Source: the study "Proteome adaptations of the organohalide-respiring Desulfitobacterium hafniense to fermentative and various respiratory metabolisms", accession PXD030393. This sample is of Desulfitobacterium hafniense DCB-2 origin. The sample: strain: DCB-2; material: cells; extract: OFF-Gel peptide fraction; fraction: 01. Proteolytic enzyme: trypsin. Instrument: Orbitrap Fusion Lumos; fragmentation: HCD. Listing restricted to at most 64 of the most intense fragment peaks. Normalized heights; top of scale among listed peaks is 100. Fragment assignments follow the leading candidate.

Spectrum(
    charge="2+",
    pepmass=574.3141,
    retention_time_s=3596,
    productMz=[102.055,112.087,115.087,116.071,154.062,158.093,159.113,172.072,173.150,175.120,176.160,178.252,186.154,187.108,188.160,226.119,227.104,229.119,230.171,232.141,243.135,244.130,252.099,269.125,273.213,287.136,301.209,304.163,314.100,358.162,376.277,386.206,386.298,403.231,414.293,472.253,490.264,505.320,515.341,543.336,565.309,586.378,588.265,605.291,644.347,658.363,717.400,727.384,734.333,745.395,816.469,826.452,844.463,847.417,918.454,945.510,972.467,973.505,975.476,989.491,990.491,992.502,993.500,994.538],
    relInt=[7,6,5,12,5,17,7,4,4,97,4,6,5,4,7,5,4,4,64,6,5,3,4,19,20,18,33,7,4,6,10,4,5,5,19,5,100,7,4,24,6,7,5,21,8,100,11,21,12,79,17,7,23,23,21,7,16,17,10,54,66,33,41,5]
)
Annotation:
- y1 +R, 175.120
- y2 +E, 304.163
- y3 +V, 403.231
- y4 +S, 490.264
- y5 +D, 605.291
- y6 +E, 734.333
- y7 +L, 847.417
- b1 +[TMT6plex]-A, 301.209
- b2 +L, 414.293
- b3 +E, 543.336
- b4 +D, 658.363
- b5 +S, 745.395
- b6 +V, 844.463
- b7 +E, 973.505
- y1-NH3, 158.093
- y2-NH3, 287.136
- y3-NH3, 386.206
- y4-H2O, 472.253
- y5-NH3, 588.265
- b5-H2O, 727.384
- b6-H2O, 826.452
- a1, 273.213
- a2, 386.298
- a3, 515.341
- a5, 717.400
- a6, 816.469
- a7, 945.510
- parent-H2O++, 565.309
- internal SV-CO, 159.113
- internal SV, 187.108
- internal VE, 229.119
- internal LE, 243.135
- internal LED, 358.162
- E immonium, 102.055
- R-NH3 immonium, 112.087
- whole tag, 230.171
What it could be:
#1 [TMT6plex]-ALEDSVER - 99%
Molecular formula: C45[13C]4H83N12[15N]O18
Monoisotopic mass: 1146.6084 Da
Error: +4.6 ppm
Backbone bonds with an ion: 7 of 7
Protein: ATP-dependent zinc metalloprotease FtsH (ftsH, B8FZD0)
Location: 389-396